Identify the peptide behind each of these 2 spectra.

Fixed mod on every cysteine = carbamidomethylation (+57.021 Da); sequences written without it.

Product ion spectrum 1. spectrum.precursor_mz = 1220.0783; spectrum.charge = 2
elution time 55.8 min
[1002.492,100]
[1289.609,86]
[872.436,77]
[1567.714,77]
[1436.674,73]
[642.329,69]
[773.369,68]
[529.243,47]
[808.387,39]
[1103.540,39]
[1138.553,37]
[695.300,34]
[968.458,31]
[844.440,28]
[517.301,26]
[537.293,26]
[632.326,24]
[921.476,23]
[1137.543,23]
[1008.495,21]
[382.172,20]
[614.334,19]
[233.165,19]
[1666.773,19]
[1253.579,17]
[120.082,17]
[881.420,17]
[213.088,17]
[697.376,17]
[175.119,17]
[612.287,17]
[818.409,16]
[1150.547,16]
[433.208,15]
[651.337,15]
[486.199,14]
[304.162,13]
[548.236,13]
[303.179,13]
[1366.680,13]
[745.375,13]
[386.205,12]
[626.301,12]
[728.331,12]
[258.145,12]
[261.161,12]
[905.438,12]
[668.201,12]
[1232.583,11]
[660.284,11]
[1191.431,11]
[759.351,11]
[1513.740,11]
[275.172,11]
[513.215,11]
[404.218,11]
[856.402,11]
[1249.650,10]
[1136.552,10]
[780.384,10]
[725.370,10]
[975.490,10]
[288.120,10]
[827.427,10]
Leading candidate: FIDH(ox)LMVMFGETPSWDLEQK
Probability correct: 90%
Alternatives: FIDHLM(ox)VMFGETPSWDLEQK [5%]
These differ only in where the modification sits.
Modified residues: oxidation on H4 | Calculated monoisotopic mass: 2438.1287 Da | Cleavages seen: 16 of 19 | Order not fixed by the main ion series: F1-I2, D3-H4, Q19-K20
Interpreted peaks (first sequence): y2+ at 275.172, y3+ at 404.218, y4+ at 517.301, y5+ at 632.326, y6+ at 818.409, y7+ at 905.438, y8+ at 1002.492, y9+ at 1103.540, y10+ at 1232.583, y11+ at 1289.609, y12+ at 1436.674, y13+ at 1567.714, y14+ at 1666.773, b2+ at 261.161, b4+ at 529.243, b5+ at 642.329, b6+ at 773.369, b7+ at 872.436, b9+ at 1150.547, y2-NH3+ at 258.145, y3-H2O+ at 386.205, y19-H2O++ at 1137.543, a2+ at 233.165, a5+ at 614.334, a6+ at 745.375, a7+ at 844.440, internal GET at 288.120, internal IDH(ox) at 382.172, internal PSWD at 486.199, internal DH(ox)LM at 513.215, internal PSWDLE at 728.331, immonium F at 120.082

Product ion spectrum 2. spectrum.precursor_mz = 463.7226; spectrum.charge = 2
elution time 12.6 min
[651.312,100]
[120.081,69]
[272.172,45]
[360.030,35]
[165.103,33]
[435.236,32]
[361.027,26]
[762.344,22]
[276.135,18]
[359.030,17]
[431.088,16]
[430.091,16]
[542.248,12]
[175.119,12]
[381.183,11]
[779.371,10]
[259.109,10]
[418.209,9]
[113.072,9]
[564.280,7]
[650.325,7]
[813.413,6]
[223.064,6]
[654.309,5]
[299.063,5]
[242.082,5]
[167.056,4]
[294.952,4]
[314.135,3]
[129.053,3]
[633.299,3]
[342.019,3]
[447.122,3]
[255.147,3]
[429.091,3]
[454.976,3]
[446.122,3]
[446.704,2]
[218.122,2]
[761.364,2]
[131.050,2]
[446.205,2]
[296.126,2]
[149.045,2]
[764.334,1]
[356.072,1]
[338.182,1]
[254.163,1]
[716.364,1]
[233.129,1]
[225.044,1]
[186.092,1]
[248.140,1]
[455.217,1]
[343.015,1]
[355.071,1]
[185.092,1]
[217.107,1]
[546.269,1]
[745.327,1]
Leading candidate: FQSQ(deam)PYR
Probability correct: 99%
Modified residues: deamidation on Q4 | Calculated monoisotopic mass: 925.4294 Da | Cleavages seen: 6 of 6 | Order not fixed by the main ion series: none
Interpreted peaks: y1+ at 175.119, y2+ at 338.182, y3+ at 435.236, y4+ at 564.280, y5+ at 651.312, y6+ at 779.371, b2+ at 276.135, y3-NH3+ at 418.209, y4-H2O+ at 546.269, y5-H2O+ at 633.299, y6-H2O+ at 761.364, y6-NH3+ at 762.344, y6-H2O++ at 381.183, b2-NH3+ at 259.109, a2+ at 248.140, internal SQ(deam)P-H2O at 296.126, internal SQ(deam)P at 314.135, immonium F at 120.081

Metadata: The sample comes from Homo sapiens. Protease: trypsin. Fragmentation: HCD.